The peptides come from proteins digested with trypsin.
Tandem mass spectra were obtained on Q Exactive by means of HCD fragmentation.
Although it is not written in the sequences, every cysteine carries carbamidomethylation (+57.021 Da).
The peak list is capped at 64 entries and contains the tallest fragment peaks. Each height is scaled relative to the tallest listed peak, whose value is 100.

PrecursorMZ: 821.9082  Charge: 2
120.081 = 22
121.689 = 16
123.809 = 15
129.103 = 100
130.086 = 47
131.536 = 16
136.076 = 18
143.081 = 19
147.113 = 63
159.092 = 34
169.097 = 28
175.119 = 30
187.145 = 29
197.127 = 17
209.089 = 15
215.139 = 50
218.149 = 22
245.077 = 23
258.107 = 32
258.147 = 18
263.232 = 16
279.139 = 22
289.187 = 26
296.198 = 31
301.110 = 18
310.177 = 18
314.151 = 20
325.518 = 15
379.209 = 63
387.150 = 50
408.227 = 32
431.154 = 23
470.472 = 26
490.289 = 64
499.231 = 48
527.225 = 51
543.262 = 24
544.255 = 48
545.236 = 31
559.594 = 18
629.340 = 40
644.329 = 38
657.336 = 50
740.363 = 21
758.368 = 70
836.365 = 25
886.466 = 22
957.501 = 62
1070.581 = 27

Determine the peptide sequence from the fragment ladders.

Precursor record: m/z 821.9082 | charge 2+ | neutral mass 1641.802 Da.

y series from the C-terminal end, starting value H2O + H+ (19.018):
y1 147.113: +128.095 = K
y2 218.149: +71.036 = A
y3 289.187: +71.038 = A
y(n) 644.329: +355.142 = residues not identified by this step
y(n) 758.368: +114.039 = N
y(n) 886.466: +128.098 = K
y(n) 957.501: +71.035 = A
y(n) 1070.581: +113.080 = L/I
From: last y ion; to: whole peptide (MH+); difference: 572.23 = residues not identified by this step

The b ions, taken from the N-terminus, build up from a proton (1.007):
b2 143.081: +142.074 = a mass that would fit A + A
b3 258.107: +115.026 = D
b4 387.150: +129.043 = E

Joining the ladders at b 387.150 and y 1070.581: 186.09 = W

The steps fix <142.074>DEWLAKN<355.142>AAK, where a mass stands for residues that they leave open. L is written for L/I.

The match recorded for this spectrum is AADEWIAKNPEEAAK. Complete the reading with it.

142.074: AA, 142.074 by calculation
355.142: PEE, 355.138 by calculation
Total: 1641.800 Da calculated, 1641.802 Da from the precursor.

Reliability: 0.99
Annotated peaks:
129.103	y(1)-H2O
130.086	y(1)-NH3
143.081	b(2)
147.113	y(1)
159.092	imm(W)
218.149	y(2)
258.107	b(3)
289.187	y(3)
387.150	b(4)
431.154	int(DEW)
644.329	y(6)
740.363	y(7)-H2O
758.368	y(7)
886.466	y(8)
957.501	y(9)
1070.581	y(10)